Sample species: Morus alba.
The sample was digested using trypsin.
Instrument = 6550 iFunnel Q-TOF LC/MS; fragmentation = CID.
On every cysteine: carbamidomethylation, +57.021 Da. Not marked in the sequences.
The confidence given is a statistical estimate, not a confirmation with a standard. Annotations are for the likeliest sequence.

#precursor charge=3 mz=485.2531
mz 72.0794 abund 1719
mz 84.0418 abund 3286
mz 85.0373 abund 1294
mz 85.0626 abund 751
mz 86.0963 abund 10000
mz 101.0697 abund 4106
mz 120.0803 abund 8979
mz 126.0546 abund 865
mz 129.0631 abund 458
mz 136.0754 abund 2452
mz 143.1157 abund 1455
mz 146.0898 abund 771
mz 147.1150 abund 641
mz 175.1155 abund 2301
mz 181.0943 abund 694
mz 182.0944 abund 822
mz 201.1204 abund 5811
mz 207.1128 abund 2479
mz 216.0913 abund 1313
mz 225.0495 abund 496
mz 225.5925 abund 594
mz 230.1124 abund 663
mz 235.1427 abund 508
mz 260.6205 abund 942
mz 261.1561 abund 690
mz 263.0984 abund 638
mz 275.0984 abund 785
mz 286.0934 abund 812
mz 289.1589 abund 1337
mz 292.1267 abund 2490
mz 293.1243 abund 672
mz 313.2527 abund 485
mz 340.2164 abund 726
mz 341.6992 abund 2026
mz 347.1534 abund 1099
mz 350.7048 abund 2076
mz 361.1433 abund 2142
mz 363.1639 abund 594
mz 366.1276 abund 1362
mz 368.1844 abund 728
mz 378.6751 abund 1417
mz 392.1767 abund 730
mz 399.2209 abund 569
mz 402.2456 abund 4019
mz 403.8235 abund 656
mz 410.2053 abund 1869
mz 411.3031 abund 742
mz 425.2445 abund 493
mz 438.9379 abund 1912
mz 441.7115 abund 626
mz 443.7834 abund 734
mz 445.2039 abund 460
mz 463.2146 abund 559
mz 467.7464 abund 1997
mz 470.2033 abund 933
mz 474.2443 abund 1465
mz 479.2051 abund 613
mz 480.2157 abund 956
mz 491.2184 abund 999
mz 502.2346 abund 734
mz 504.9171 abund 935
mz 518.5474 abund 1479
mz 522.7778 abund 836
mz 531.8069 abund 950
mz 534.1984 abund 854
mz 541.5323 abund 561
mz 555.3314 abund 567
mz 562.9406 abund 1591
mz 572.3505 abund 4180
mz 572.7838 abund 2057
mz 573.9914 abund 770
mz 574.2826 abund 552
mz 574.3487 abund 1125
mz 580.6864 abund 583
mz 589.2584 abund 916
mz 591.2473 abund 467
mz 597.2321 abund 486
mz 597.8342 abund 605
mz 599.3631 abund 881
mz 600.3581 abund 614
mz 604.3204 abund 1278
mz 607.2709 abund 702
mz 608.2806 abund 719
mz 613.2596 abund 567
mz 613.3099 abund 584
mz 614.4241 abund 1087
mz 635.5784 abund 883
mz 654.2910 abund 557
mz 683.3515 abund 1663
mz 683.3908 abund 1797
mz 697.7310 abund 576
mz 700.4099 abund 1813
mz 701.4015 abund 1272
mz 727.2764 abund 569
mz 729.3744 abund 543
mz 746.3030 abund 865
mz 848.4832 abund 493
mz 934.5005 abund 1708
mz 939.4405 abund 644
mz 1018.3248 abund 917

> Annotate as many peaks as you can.
* 86.0963 = immonium L/I
* 120.0803 = immonium F
* 201.1204 = a(2)
* 572.3505 = y(5)
* 101.0697 = immonium Q
* 402.2456 = y(3)
* 136.0754 = immonium Y
* 175.1155 = y(1)
* 350.7048 = y(6)++
* 467.7464 = y(8)++
* 700.4099 = y(6)
* 683.3908 = y(6)-NH3
* 934.5005 = y(8)
* 289.1589 = y(2)
* 604.3204 = y(10)-H2O++
* 491.2184 = QSFQ internal
* 589.2584 = b(5)-H2O
* 522.7778 = y(9)-H2O++
* 502.2346 = b(4)-H2O
* 392.1767 = b(3)
* 607.2709 = b(5)
* 363.1639 = QSF internal
* 613.3099 = y(10)++
* 555.3314 = y(5)-NH3

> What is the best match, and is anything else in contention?
1) DLYQSFQGLLNR: 0.99

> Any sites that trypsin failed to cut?
Zero.